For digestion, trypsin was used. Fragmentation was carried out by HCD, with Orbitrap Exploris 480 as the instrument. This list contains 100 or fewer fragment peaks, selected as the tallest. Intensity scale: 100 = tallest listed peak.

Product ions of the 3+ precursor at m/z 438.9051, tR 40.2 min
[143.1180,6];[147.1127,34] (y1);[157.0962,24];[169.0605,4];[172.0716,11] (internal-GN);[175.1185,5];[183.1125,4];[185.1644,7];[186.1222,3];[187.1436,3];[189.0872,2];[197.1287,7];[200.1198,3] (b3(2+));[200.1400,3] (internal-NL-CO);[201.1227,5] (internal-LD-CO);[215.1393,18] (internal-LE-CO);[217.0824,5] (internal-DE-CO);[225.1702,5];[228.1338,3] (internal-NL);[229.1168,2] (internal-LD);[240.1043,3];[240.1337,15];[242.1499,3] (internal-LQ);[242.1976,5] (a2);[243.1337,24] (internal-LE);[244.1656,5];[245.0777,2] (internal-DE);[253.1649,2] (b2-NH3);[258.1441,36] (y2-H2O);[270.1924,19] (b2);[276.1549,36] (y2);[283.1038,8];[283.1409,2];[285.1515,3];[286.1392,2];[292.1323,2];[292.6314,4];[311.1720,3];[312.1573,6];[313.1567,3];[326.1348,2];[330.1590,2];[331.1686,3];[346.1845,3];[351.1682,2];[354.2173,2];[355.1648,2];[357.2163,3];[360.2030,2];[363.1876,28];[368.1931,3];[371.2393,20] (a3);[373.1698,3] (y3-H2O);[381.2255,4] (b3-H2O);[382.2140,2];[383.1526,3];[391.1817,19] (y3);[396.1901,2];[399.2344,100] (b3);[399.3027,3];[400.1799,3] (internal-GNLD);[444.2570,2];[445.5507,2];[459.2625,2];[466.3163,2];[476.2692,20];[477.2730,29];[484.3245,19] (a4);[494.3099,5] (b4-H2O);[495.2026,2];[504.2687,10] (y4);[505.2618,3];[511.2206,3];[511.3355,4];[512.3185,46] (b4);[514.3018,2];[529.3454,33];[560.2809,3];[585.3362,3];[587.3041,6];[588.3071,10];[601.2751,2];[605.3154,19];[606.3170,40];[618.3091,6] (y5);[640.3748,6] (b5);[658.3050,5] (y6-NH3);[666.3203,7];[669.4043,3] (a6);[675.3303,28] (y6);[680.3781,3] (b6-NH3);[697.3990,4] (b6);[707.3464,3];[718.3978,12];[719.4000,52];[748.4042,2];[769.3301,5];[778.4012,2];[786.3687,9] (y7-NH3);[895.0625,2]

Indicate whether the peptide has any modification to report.
No reportable modification.

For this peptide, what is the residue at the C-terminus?
That is lysine (K).

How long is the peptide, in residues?
Residue count: 11.

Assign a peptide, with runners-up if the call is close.
RLELQGNLDEK
Estimated confidence: 99%
Probable second peptide in the scan: GVIEISEK (2+, m/z 437.75): b2 157.0962, y3 363.1876, y4 476.2692, y5 605.3154, y6 718.3978